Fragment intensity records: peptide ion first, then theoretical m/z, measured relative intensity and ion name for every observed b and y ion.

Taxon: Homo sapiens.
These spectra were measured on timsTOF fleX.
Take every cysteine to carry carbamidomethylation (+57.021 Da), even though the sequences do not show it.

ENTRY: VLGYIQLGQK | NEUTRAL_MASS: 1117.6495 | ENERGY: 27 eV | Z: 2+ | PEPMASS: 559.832
| mz | I(rel) | annotation |
| ---: | ---: | ---: |
| 270.181 | 112 | b3 |
| 275.171 | 186 | y2 |
| 332.193 | 81 | y3 |
| 433.245 | 91 | b4 |
| 445.277 | 136 | y4 |
| 546.329 | 101 | b5 |
| 573.336 | 133 | y5 |
| 674.387 | 139 | b6 |
| 686.420 | 233 | y6 |
| 787.471 | 76 | b7 |
| 849.483 | 233 | y7 |
| 906.504 | 1000 | y8 |
| 972.551 | 81 | b9 |
| 1019.588 | 173 | y9 |

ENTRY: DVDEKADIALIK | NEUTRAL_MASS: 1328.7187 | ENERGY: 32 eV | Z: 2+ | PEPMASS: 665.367
| mz | I(rel) | annotation |
| ---: | ---: | ---: |
| 444.318 | 639 | y4 |
| 557.402 | 410 | y5 |
| 658.304 | 759 | b6 |
| 672.429 | 759 | y6 |
| 743.466 | 434 | y7 |
| 773.331 | 590 | b7 |
| 871.561 | 590 | y8 |
| 886.415 | 639 | b8 |
| 957.452 | 1000 | b9 |
| 1000.604 | 253 | y9 |
| 1070.536 | 446 | b10 |
| 1183.620 | 325 | b11 |

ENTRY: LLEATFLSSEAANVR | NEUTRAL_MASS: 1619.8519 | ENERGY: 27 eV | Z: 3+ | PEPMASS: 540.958
| mz | I(rel) | annotation |
| ---: | ---: | ---: |
| 388.230 | 292 | y3 |
| 427.255 | 490 | b4 |
| 528.303 | 125 | b5 |
| 530.305 | 865 | y5 |
| 659.347 | 1000 | y6 |
| 754.391 | 458 | y14²⁺ |
| 788.455 | 94 | b7 |
| 833.411 | 365 | y8 |
| 946.495 | 354 | y9 |

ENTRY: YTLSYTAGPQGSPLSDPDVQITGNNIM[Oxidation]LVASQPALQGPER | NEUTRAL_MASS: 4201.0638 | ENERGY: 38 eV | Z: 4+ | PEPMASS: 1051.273
| mz | I(rel) | annotation |
| ---: | ---: | ---: |
| 401.214 | 437 | y3 |
| 434.238 | 622 | y8²⁺ |
| 458.236 | 597 | y4 |
| 465.234 | 563 | b4 |
| 586.294 | 437 | y5 |
| 699.378 | 655 | y6 |
| 729.345 | 76 | b6 |
| 770.416 | 487 | y7 |
| 800.383 | 269 | b7 |
| 813.438 | 496 | y15²⁺ |
| 857.404 | 395 | b8 |
| 867.468 | 1000 | y8 |
| 870.459 | 412 | y16²⁺ |
| 955.991 | 370 | y18²⁺ |
| 995.527 | 328 | y9 |
| 1006.515 | 521 | y19²⁺ |
| 1063.057 | 286 | y20²⁺ |
| 1082.559 | 210 | y10 |
| 1127.086 | 471 | y21²⁺ |
| 1139.537 | 76 | b11 |
| 1153.596 | 185 | y11 |
| 1226.569 | 76 | b12 |
| 1282.661 | 109 | y24²⁺ |
| 1340.174 | 521 | y25²⁺ |
| 1436.706 | 219 | b14 |
| 1512.784 | 76 | y14 |

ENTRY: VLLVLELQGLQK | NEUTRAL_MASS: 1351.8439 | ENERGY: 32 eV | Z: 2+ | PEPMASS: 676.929
| mz | I(rel) | annotation |
| ---: | ---: | ---: |
| 326.244 | 87 | b3 |
| 388.255 | 179 | y3 |
| 425.312 | 345 | b4 |
| 445.277 | 406 | y4 |
| 538.396 | 363 | b5 |
| 573.336 | 227 | y5 |
| 667.439 | 389 | b6 |
| 686.420 | 472 | y6 |
| 780.523 | 140 | b7 |
| 815.462 | 611 | y7 |
| 908.582 | 258 | b8 |
| 928.546 | 891 | y8 |
| 965.603 | 83 | b9 |
| 1027.615 | 1000 | y9 |
| 1078.687 | 249 | b10 |
| 1140.699 | 493 | y10 |
| 1206.746 | 52 | b11 |
| 1253.783 | 96 | y11 |